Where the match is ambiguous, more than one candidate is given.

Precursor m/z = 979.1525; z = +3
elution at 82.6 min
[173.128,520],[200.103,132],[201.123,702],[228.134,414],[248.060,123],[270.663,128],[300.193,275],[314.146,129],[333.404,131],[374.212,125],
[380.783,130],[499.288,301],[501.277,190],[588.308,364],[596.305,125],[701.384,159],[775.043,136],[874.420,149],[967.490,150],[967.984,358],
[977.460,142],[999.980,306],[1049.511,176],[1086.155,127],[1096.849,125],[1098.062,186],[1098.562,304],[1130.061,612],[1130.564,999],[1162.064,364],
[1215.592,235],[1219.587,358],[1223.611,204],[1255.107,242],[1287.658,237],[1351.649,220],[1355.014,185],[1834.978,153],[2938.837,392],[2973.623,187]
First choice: SLVQANPEVAM(ox)DSIIHM(ox)TQHISPTQR (highly likely)
Mods: oxidation on M11 and oxidation on M17
Molecular formula: C123H203N37O42S2
Theoretical neutral mass: 2934.4328 Da
Matched intensity: 51%
Cleavages seen: 9 of 25
Residues whose order the peaks leave open: S1-L2, Q4-A5, P7-I15, H16-Q19, P23-R26
Identified fragments: a2 173.128 | b2 201.123 | b3 300.193 | internal-QAN 314.146 | b5 499.288 | y4 501.277 | y5 588.308 | b6-17 596.305 | y6 701.384 | b19(2+) 1049.511 | y20-64(2+) 1130.061 | y20-64(2+)+i 1130.564 | y20(2+) 1162.064 | y11-64 1287.658 | y11 1351.649

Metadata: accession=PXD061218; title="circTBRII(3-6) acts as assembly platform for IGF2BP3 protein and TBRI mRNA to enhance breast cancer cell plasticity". Sample organism: Homo sapiens. Experimental condition: strain: MDA-MB-231; material: cell lysate; extract: RNA pull-down with biotinylated antisense probe, on-bead tryptic digest. Protein digestion was performed with trypsin. Acquisition details: instrument Orbitrap Exploris 480, fragmentation HCD.